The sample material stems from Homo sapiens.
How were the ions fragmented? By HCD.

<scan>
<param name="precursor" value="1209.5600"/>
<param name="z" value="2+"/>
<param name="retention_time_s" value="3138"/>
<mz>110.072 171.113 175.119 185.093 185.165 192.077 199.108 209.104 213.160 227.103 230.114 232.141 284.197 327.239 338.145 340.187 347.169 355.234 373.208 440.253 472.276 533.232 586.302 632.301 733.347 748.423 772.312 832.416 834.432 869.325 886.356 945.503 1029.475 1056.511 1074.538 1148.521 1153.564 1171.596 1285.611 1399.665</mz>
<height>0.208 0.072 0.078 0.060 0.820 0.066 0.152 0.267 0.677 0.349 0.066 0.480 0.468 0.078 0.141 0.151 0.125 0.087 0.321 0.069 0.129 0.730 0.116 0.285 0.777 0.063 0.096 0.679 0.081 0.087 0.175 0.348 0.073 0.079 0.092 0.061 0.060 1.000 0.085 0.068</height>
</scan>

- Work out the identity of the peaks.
  175.119 [y1 +R], 232.141 [y2 +G], 347.169 [y3 +D], 533.232 [y5 +GE], 632.301 [y6 +V], 733.347 [y7 +T], 832.416 [y8 +V], 945.503 [y9 +I], 1074.538 [y10 +E], 1171.596 [y11 +P], 586.302 [y11^2], 1029.475 [y19-H2O^2], 185.165 [int IV-CO], 199.108 [int PE-CO], 213.160 [int IV], 227.103 [int PE], 340.187 [int PEI]

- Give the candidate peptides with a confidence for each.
  SSAPC[+57.0215]TGVVC[+57.0215]NNPEIVTVGEDGR - confident

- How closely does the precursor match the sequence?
  The theoretical m/z is 1209.5548, which gives an error of +4.3 ppm.